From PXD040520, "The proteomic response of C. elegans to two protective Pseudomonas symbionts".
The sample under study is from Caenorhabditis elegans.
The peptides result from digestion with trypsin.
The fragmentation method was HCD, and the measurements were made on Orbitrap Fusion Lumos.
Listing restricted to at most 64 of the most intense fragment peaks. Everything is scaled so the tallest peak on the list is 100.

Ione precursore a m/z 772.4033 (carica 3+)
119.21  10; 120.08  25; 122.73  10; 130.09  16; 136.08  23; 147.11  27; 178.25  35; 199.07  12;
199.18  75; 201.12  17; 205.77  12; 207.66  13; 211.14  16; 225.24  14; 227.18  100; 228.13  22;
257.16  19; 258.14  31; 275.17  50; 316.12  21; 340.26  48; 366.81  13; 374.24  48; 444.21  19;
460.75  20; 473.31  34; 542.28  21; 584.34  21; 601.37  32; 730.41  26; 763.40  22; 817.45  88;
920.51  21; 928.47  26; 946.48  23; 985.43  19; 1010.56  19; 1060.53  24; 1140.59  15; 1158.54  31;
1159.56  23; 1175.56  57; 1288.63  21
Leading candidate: ILLLDEATSALDNESEQVVQK
Chance of being right: 0.99
Competing matches: none found
Modified residues: none; Calculated monoisotopic mass: 2314.1904 Da; Mass error: -1.0 ppm; Explained intensity: 69%; Cleavages seen: 12 of 20; Stretches of unproven order: L4-L11
Fragment matches:
147.11: y1 +K
275.17: y2 +Q
374.24: y3 +V
473.31: y4 +V
601.37: y5 +Q
730.41: y6 +E
817.45: y7 +S
946.48: y8 +E
1060.53: y9 +N
1175.56: y10 +D
227.18: b2 +IL
340.26: b3 +L
130.09: y1-NH3
257.16: y2-H2O
258.14: y2-NH3
584.34: y5-NH3
928.47: y8-H2O
1158.54: y10-NH3
199.18: a2
228.13: internal QV
316.12: internal DEA
444.21: internal SEQV